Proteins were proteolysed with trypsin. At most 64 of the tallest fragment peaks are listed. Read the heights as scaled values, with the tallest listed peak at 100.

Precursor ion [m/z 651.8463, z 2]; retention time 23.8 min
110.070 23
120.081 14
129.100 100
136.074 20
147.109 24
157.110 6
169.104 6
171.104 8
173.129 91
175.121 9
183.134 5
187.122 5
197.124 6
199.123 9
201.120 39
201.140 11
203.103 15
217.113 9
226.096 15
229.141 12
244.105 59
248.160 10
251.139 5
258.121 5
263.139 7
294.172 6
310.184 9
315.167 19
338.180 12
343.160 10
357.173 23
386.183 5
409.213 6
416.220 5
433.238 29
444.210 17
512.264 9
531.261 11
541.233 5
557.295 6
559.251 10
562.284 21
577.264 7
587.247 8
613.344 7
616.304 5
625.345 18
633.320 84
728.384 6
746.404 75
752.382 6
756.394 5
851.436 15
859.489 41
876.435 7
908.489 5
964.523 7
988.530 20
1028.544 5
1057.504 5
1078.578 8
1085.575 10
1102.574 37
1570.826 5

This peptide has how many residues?
It contains 12 residues.

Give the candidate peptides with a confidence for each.
SINELIAEGQTK
Reliability: confident, 99%

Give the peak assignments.
248.160 [y(2)], 433.238 [y(4)], 562.284 [y(5)], 633.320 [y(6)], 746.404 [y(7)], 859.489 [y(8)], 988.530 [y(9)], 1102.574 [y(10)], 201.120 [b(2)], 315.167 [b(3)], 444.210 [b(4)], 557.295 [b(5)], 416.220 [y(4)-17], 728.384 [y(7)-18], 173.129 [a(2)]

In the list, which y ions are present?
y2, y4, y5, y6, y7, y8, y9 and y10.

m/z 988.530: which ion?
For m/z 988.530, the assignment is y(9): the last 9 residues (ELIAEGQTK), charge 1+.

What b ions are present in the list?
b2, b3, b4 and b5.

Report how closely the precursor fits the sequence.
Taking 651.8486 as the calculated m/z, the error equals -3.6 ppm.